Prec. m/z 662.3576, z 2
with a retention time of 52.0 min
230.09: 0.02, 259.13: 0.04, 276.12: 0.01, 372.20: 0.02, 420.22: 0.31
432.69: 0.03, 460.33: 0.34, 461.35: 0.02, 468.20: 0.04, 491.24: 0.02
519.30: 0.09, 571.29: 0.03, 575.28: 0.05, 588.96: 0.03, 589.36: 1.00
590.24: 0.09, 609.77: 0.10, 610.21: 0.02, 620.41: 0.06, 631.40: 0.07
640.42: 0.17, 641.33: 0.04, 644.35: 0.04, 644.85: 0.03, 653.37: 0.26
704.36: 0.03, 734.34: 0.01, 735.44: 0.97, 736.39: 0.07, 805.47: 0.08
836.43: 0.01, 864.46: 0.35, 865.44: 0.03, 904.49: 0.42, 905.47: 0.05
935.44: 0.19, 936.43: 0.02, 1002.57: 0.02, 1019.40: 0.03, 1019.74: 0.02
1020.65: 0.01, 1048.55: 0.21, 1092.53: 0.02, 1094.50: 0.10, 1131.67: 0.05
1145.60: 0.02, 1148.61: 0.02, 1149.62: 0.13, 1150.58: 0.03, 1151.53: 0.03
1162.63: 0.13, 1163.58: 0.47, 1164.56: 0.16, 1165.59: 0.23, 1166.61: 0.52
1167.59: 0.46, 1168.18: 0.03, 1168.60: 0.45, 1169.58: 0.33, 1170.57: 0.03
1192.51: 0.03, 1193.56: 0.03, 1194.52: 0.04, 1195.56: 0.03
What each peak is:
- y2, 276.12
- y4, 460.33
- y5, 589.36
- y6, 704.36
- y7, 805.47
- y8, 904.49
- b1, 420.22
- b2, 519.30
- b3, 620.41
- b4, 735.44
- b5, 864.46
- b6, 935.44
- b7, 1048.55
- b8, 1149.62
- y2-NH3, 259.13
- y3-NH3, 372.20
- y5-H2O, 571.29
- b8-H2O, 1131.67
- a2, 491.24
- p-H2O^2+, 653.37
- y4 isotope, 461.35
- y5 isotope, 590.24
- b4 isotope, 736.39
- b5 isotope, 865.44
- y8 isotope, 905.47
- b6 isotope, 936.43
- b8 isotope, 1150.58
Hits: {"(tmtpro)-DVTDEALTR": "very high"}
PTMs: a TMTpro tag on the N-terminus | Formula: C49[13C]7H95N13[15N]2O21 | Monoisotopic mass: 1322.7002 Da | Precursor error: +0.3 ppm | Intensity explained: 56% | Bond coverage: 8 of 8 | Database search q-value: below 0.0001 | Order not shown by the fragments: none

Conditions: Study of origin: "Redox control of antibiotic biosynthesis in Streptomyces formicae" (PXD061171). The sample was taken from Streptomyces formicae. Sample details: material: whole-cell biomass; medium: SFM agar; time: 5 days growth. Digestion was done with trypsin. Peptides were fragmented with CID and the spectra were recorded on Orbitrap Eclipse. Low-resolution MS/MS; allow 0.5 m/z on fragment masses.